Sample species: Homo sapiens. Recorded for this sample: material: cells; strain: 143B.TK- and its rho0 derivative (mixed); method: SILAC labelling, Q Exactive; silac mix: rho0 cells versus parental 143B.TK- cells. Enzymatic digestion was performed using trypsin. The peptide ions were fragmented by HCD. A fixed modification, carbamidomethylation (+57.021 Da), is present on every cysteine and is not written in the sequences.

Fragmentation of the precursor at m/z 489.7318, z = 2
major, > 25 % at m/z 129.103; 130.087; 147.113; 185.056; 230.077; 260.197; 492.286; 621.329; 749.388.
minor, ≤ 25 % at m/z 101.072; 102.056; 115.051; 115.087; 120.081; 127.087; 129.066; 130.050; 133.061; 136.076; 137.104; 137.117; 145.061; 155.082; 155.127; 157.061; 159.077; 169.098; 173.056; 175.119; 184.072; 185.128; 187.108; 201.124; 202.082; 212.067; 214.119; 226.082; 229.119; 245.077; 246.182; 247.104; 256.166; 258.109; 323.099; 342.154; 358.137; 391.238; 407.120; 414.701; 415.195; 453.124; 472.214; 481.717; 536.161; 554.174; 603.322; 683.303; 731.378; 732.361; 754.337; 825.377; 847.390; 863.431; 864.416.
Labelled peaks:
mz,ion
147.11,y1 +K
260.20,y2 +I
391.24,y3 +M
492.29,y4 +T
621.33,y5 +E
749.39,y6 +Q
864.42,y7 +N(deam)
230.08,b2 +NN(deam)
358.14,b3 +Q
129.10,y1-H2O
130.09,y1-NH3
603.32,y5-H2O
731.38,y6-H2O
732.36,y6-NH3
847.39,y7-NH3
212.07,b2-H2O
202.08,a2
258.11,internal QE
101.07,imm(Q)
102.06,imm(E)
Proposed peptide: NN(deam)QETMIK (moderate); N(deam)NQETMIK (very low)
The fragments leave the site open.
Protein match: Telomere-associated protein RIF1 (RIF1, Q5UIP0)
Position in protein: 1251-1258
Protein's organism: Homo sapiens
Observed mass: 977.449 Da